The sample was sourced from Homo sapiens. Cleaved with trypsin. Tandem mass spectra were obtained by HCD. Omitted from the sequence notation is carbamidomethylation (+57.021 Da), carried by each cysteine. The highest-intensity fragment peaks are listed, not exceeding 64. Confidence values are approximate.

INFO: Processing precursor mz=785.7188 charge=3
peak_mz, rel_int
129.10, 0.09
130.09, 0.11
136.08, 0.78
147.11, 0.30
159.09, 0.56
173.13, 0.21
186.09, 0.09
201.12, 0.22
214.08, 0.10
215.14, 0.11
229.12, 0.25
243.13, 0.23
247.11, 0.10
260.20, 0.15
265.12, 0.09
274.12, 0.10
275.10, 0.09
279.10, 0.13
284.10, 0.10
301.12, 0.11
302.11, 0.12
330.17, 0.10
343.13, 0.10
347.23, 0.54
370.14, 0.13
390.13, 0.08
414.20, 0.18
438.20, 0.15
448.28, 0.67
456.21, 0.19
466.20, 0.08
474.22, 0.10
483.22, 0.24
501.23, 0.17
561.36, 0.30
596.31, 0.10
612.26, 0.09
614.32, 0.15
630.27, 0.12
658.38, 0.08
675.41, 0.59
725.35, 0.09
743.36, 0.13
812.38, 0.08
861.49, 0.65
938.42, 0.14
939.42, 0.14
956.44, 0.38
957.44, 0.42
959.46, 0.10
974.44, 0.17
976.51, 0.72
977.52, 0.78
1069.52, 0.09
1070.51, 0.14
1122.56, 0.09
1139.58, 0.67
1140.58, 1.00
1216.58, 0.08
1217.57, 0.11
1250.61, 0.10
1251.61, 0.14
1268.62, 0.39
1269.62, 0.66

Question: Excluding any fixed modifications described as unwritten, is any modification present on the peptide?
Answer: None.

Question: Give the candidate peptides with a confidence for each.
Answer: IDGQSIESGSIEYDWNLTSLK
Match probability: 99%

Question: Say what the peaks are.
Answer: 129.10 (y1-H2O), 130.09 (y1-NH3), 136.08 (immonium Y), 147.11 (y1), 159.09 (immonium W), 186.09 (internal GQ), 201.12 (a2), 215.14 (internal LT), 229.12 (b2), 243.13 (internal IE), 260.20 (y2), 274.12 (internal DW-CO), 279.10 (internal YD), 301.12 (internal DGQ), 302.11 (internal DW), 330.17 (internal SIE), 347.23 (y3), 414.20 (b4), 448.28 (y4), 483.22 (b5-H2O), 501.23 (b5), 561.36 (y5), 596.31 (b6-H2O), 614.32 (b6), 658.38 (y6-NH3), 675.41 (y6), 725.35 (b7-H2O), 743.36 (b7), 812.38 (b8-H2O), 861.49 (y7), 956.44 (b10-H2O), 957.44 (b10-H2O 13C), 974.44 (b10), 976.51 (y8), 977.52 (y8 13C), 1069.52 (b11-H2O), 1139.58 (y9), 1216.58 (b12), 1250.61 (y10-H2O), 1251.61 (y10-H2O 13C), 1268.62 (y10)

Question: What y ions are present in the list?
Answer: y1, y2, y3, y4, y5, y6, y7, y8, y9 and y10.